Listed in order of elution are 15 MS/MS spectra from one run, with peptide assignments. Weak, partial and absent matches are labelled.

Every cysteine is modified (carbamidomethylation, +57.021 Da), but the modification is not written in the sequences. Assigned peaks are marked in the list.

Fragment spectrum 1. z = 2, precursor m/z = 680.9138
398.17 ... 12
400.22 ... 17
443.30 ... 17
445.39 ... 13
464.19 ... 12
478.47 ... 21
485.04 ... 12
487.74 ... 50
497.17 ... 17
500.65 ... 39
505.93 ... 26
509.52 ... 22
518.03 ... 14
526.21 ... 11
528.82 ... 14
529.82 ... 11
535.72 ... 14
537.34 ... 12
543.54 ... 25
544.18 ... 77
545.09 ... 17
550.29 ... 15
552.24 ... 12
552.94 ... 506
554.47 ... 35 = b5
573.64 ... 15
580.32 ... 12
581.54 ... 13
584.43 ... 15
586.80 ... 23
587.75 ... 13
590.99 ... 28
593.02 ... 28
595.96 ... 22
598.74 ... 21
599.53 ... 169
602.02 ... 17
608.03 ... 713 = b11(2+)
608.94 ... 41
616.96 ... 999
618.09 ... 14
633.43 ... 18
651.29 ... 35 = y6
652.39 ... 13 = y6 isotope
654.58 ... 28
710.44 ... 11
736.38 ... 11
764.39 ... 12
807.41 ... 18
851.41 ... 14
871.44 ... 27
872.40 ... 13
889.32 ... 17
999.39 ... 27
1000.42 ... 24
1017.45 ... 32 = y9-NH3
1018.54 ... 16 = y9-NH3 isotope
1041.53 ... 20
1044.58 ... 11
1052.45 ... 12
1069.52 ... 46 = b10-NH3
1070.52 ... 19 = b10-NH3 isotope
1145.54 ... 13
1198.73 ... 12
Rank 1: VVKARRASSMKK (confidence 99%)
Elemental formula: C57H109N21O15S; Error: -0.2 ppm; Organism: Schizosaccharomyces pombe; Neutral mass: 1359.813 Da

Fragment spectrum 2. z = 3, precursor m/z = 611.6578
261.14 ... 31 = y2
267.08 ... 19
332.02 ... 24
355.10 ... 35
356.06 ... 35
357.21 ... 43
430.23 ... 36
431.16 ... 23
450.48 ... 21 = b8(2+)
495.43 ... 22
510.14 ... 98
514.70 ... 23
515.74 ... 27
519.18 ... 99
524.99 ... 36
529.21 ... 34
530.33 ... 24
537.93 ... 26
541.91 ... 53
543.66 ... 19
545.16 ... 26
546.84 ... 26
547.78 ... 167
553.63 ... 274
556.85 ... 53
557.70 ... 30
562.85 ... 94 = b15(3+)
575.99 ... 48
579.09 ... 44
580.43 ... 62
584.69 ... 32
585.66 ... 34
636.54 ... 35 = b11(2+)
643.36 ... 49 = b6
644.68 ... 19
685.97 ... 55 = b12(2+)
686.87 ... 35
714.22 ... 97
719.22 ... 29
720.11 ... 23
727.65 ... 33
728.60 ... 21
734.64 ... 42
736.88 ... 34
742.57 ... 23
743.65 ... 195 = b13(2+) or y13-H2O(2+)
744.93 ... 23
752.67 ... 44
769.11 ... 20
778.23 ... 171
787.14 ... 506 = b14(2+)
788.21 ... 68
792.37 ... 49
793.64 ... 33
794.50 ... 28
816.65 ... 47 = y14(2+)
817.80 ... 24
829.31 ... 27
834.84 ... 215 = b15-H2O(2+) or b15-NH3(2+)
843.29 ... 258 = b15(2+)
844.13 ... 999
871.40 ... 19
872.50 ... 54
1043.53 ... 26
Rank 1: SNKSLIKKQEDVDSLE (confidence 99%)
Elemental formula: C77H133N21O30; Error: -0.6 ppm; Organism: Schizosaccharomyces pombe; Neutral mass: 1831.952 Da

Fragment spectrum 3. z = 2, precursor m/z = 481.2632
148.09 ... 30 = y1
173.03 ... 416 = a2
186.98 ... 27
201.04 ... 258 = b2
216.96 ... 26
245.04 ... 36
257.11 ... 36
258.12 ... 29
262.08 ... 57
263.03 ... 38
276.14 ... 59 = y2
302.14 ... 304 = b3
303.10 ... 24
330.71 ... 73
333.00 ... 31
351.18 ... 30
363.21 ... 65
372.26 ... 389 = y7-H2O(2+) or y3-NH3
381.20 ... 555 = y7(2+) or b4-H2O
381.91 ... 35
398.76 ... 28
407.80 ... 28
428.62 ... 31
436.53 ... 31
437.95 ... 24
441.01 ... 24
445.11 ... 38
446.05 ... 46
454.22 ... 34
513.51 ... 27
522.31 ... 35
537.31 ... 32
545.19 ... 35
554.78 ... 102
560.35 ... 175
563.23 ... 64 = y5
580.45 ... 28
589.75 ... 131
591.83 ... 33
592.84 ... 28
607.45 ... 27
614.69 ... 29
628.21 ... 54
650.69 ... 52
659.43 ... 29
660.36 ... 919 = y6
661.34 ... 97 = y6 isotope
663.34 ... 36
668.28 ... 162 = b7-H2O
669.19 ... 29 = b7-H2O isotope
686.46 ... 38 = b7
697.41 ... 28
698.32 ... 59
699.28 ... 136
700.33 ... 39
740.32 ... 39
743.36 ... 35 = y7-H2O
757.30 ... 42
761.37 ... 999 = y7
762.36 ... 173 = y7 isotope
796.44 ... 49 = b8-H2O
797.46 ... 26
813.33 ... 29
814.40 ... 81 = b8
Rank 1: SITPSSLKE (confidence 98%)
Elemental formula: C41H72N10O16; Error: -1.0 ppm; Organism: Schizosaccharomyces pombe; Neutral mass: 960.512 Da

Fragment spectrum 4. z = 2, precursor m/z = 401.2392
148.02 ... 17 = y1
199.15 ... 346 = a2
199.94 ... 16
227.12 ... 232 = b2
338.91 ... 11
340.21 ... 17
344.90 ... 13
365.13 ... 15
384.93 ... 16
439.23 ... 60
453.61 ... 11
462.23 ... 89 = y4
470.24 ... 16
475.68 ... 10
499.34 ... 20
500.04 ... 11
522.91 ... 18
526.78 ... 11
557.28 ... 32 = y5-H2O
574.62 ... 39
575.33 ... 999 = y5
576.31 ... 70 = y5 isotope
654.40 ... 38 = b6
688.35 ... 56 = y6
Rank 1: LLIKDAE (confidence 85%)
Elemental formula: C36H64N8O12; Error: -0.7 ppm; Neutral mass: 800.464 Da

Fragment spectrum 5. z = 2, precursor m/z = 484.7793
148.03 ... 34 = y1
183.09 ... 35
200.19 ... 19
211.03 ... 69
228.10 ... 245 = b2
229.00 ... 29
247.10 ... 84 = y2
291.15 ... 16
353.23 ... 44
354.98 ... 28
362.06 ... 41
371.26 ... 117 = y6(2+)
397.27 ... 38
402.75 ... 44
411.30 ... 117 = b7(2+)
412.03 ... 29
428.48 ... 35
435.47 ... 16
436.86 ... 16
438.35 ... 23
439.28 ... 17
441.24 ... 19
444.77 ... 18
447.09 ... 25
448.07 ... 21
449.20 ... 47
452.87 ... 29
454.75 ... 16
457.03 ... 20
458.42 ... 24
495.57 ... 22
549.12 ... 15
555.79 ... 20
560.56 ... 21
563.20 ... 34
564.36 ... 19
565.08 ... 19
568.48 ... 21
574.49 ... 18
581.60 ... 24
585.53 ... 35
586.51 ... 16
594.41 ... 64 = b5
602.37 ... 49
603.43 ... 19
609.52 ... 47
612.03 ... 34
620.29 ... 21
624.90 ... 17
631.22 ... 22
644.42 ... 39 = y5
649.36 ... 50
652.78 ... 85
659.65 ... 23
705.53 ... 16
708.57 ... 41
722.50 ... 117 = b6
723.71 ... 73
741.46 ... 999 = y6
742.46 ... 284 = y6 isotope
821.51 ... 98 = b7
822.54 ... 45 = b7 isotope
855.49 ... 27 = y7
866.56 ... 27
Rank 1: LNPRLQVE (confidence 45%) or INPRIQVE (confidence 45%)
The sequence fits with Ile and with Leu.
Neutral mass: 967.544 Da

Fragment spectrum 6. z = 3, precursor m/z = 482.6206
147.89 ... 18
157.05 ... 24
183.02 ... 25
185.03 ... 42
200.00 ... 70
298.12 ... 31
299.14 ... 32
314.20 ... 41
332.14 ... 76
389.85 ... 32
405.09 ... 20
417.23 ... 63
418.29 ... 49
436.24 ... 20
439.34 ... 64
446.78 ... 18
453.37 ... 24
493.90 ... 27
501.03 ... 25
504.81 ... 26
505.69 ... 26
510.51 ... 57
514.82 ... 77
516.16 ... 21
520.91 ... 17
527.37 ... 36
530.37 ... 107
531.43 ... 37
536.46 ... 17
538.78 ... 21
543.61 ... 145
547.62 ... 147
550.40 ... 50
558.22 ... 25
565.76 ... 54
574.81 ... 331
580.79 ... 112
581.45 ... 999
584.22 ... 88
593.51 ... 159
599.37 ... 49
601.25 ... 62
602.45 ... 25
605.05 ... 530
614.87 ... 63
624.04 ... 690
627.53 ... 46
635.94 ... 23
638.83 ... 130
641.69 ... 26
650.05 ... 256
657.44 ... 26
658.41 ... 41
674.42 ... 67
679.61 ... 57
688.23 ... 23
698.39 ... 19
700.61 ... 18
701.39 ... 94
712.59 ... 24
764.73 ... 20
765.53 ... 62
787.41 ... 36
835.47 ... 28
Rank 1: no reliable match
Neutral mass: 1444.840 Da

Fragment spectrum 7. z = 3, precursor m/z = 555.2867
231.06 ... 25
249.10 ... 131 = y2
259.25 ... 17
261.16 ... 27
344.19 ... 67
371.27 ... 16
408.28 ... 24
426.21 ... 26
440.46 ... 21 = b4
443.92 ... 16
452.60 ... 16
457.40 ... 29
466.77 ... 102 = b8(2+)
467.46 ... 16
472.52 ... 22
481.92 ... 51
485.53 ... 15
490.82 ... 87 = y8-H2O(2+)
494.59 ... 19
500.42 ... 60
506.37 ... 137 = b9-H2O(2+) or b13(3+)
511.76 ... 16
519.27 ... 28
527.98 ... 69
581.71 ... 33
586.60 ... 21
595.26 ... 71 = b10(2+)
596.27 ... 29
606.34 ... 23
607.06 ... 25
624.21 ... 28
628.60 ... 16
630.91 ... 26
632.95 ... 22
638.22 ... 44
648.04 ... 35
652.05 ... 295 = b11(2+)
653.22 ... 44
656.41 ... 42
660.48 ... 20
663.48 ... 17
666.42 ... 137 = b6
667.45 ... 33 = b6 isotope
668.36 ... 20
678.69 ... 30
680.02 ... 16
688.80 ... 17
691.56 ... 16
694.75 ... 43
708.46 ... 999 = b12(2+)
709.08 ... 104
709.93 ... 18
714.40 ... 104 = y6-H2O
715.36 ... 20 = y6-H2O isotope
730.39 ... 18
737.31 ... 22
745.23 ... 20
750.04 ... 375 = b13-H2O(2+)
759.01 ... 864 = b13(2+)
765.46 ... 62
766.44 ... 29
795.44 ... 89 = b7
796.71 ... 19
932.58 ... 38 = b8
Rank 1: LRVAPEEHPCLLTE (confidence 99%)
Elemental formula: C72H118N20O23S; Error: -1.0 ppm; Organism: Schizosaccharomyces pombe; Neutral mass: 1662.838 Da

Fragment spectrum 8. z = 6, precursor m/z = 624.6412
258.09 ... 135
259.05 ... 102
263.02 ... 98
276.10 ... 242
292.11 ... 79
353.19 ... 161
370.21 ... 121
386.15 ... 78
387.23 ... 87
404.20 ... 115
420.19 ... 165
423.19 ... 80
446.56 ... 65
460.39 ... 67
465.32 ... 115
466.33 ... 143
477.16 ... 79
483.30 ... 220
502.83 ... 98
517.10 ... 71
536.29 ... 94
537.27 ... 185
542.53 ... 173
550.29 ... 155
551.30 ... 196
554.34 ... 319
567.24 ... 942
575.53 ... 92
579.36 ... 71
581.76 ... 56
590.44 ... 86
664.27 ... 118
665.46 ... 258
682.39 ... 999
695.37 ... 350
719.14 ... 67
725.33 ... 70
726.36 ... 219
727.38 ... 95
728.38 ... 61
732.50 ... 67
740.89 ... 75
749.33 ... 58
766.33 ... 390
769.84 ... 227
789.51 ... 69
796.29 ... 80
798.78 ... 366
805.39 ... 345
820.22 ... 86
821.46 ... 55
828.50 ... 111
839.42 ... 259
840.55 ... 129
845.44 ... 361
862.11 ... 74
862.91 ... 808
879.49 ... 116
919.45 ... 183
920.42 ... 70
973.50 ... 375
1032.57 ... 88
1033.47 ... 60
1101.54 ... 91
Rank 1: unidentified
Neutral mass: 3741.804 Da

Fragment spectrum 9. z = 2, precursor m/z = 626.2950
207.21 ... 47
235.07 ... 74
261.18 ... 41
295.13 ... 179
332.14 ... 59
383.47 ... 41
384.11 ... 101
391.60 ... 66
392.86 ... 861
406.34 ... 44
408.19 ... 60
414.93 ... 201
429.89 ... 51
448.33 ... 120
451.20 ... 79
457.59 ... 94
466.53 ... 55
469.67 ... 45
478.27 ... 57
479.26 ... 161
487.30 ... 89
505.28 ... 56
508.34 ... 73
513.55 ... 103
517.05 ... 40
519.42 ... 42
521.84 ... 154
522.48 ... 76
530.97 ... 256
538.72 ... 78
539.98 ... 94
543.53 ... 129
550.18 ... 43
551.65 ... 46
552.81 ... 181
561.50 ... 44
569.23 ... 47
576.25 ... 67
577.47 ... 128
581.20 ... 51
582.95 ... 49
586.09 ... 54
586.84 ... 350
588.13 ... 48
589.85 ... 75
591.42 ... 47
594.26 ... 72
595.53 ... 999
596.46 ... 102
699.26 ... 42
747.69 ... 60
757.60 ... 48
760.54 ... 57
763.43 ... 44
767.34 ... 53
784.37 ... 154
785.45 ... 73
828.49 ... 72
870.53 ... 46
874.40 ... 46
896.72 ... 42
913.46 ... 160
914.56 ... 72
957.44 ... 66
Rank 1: none found
Neutral mass: 1250.575 Da

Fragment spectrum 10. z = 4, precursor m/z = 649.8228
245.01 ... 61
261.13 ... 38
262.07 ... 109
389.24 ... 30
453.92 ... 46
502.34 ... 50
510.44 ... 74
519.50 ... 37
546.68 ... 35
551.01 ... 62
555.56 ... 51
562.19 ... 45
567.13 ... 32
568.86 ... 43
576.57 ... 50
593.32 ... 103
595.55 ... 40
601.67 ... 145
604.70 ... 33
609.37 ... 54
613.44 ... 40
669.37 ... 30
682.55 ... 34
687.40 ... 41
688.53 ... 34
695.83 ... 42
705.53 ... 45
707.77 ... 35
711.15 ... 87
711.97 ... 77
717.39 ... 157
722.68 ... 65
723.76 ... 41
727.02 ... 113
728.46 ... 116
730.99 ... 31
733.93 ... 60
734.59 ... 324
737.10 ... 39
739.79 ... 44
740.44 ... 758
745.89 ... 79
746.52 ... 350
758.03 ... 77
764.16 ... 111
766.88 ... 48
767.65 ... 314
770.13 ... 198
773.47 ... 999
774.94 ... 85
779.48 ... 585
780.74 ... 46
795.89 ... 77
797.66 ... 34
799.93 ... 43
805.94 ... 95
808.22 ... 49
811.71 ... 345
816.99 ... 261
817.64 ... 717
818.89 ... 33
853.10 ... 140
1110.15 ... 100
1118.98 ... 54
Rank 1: unknown
Neutral mass: 2595.262 Da

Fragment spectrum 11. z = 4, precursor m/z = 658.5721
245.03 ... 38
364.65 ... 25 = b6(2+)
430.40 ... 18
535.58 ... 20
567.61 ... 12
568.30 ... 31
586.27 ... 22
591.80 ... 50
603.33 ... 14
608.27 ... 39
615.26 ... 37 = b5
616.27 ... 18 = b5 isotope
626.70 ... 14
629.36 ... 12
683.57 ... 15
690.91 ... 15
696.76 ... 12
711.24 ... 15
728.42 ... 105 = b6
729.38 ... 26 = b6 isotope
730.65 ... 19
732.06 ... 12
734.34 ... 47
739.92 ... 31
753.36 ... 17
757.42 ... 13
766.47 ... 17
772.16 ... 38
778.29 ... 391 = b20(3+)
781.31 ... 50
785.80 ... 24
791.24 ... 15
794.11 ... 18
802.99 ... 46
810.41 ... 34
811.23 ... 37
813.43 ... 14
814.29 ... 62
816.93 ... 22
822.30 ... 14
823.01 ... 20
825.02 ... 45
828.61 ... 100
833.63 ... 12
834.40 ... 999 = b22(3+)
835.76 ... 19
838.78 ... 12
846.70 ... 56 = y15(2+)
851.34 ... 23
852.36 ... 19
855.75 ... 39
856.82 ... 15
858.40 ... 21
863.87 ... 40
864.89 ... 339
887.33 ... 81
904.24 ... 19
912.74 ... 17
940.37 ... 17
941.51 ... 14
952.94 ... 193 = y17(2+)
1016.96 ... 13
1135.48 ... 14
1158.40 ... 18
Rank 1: YHDAQLPDPNTLSKLHEEQDPAL (confidence 98%)
Elemental formula: C115H175N31O40; Error: -0.7 ppm; Organism: Schizosaccharomyces pombe; Neutral mass: 2630.259 Da

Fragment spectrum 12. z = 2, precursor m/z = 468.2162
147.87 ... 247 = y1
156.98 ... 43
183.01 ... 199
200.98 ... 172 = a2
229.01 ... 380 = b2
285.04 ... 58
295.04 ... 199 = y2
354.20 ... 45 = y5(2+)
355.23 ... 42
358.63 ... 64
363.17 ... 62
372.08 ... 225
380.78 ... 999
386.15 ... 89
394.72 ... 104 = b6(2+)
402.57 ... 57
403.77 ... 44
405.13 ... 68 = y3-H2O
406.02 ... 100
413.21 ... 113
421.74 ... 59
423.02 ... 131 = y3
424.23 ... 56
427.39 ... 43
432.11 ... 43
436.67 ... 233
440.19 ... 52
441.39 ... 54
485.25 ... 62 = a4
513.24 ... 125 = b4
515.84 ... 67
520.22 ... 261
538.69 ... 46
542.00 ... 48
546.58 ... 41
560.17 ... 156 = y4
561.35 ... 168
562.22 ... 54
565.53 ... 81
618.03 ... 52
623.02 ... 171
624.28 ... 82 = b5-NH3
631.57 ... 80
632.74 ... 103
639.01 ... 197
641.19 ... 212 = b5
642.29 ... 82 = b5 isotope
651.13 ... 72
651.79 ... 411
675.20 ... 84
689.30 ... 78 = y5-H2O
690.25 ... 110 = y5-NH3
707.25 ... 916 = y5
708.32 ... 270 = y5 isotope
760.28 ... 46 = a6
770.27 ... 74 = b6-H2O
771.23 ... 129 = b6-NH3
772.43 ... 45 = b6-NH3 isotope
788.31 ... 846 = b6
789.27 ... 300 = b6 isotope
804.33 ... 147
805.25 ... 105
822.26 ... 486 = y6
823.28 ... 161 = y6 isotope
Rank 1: LDFHQFE (confidence 98%)
Elemental formula: C44H58N10O13; Error: -0.7 ppm; Organism: Schizosaccharomyces pombe; Neutral mass: 934.418 Da

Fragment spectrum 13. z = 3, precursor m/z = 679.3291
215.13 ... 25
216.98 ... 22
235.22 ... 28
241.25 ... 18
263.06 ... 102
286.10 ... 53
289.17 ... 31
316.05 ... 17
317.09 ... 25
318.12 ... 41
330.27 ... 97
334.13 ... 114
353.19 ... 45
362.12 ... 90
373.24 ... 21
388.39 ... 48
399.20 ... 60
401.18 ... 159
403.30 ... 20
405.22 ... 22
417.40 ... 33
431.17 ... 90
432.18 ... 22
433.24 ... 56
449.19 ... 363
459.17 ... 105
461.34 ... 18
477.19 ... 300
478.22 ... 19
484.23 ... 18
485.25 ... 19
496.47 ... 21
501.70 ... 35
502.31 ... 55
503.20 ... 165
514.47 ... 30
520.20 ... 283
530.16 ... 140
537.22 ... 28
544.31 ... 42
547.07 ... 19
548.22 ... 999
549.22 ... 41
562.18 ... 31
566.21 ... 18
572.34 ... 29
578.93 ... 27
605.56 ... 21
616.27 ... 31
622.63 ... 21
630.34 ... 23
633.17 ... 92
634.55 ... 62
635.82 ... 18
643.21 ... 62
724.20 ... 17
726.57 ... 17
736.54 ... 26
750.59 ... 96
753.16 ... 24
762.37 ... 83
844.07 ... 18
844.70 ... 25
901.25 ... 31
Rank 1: no confident match
Neutral mass: 2034.965 Da

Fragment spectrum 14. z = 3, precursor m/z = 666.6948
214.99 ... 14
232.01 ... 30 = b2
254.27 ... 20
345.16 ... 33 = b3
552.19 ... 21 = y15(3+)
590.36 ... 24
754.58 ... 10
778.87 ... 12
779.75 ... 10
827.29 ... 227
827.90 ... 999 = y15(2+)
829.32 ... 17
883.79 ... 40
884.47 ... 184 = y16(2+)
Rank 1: ACIPSLNPDTLRTLGLKE (confidence 60%)
Neutral mass: 1997.063 Da

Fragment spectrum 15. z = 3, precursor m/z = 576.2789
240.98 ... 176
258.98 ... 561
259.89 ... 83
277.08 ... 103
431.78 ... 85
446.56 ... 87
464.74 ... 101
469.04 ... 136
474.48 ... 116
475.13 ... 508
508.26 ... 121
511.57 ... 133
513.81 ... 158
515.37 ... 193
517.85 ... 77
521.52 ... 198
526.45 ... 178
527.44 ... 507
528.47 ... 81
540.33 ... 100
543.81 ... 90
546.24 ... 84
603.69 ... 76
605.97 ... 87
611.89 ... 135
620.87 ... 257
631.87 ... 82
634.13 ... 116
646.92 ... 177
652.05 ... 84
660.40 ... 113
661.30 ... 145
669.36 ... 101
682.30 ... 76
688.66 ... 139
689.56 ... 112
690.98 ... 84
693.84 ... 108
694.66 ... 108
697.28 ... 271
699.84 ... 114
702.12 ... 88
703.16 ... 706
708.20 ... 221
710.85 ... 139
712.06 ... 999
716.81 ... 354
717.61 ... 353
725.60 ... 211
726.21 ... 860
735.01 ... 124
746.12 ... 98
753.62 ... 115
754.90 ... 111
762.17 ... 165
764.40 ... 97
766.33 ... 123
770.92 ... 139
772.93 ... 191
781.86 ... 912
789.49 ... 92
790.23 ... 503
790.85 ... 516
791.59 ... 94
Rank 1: none found
Neutral mass: 1725.815 Da

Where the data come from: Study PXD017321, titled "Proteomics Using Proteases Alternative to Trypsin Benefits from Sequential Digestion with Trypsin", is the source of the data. The origin of the sample is Schizosaccharomyces pombe OY26. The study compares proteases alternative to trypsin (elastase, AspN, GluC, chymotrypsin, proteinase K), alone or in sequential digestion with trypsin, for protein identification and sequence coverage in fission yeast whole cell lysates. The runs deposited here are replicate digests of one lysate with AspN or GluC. Recorded for this sample: strain: oy26; material: whole cell lysate; extract: in-gel digest with GluC. The digesting enzyme was Glu-C. Setup: LTQ Orbitrap Elite, CID. Fragments were measured at unit resolution, so match them within 0.5 m/z.